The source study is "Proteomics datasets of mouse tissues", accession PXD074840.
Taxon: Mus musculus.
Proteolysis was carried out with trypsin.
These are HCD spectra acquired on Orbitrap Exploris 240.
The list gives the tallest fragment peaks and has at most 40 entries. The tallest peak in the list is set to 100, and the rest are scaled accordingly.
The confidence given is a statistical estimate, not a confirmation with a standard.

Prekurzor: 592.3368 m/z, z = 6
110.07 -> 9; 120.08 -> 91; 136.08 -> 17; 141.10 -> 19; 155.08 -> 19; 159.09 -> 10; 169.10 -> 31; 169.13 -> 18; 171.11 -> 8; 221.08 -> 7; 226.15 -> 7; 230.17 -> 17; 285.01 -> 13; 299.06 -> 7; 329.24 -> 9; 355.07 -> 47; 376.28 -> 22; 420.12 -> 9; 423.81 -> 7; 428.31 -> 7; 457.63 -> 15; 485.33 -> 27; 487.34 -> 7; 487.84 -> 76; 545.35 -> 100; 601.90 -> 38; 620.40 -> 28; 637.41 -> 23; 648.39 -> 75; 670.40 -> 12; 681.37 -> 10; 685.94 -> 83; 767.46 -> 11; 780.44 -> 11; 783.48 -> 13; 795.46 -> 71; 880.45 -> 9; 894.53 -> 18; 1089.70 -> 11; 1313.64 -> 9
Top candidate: (tmt)-VVGYFVSGC(cam)DPTIMGIGPVPAIN(deam)GALK(tmt)K(tmt) [firm, 98%]
Chemical formula: C154[13C]12H269N34[15N]3O43S2
Calculated mass: 3547.9755 Da
Error: +0.5 ppm
Protein match: 3-ketoacyl-CoA thiolase, mitochondrial (Acaa2, Q8BWT1)
Protein positions: 279-306
Species: Mus musculus
Precursor neutral mass: 3547.977 Da
Residues whose order the peaks leave open: S7-D10, P11-V19, G24-A25, L26-K27
Marked peaks:
  120.08 immonium F
  136.08 immonium Y
  141.10 int(PA-CO)
  155.08 int(GP)
  169.10 int(PA)
  171.11 int(GI)
  230.17 cleaved tag
  329.24 b1
  376.28 y1
  420.12 int(SGC(cam)D)
  423.81 y3^2
  428.31 b2
  457.63 y9^3
  485.33 b3
  487.84 y5^2
  545.35 y6^2
  601.90 y7^2
  620.40 a4
  637.41 y8^2
  648.39 b4
  685.94 y9^2
  767.46 a5
  795.46 b5
  894.53 b6
  1089.70 y6
  1313.64 b10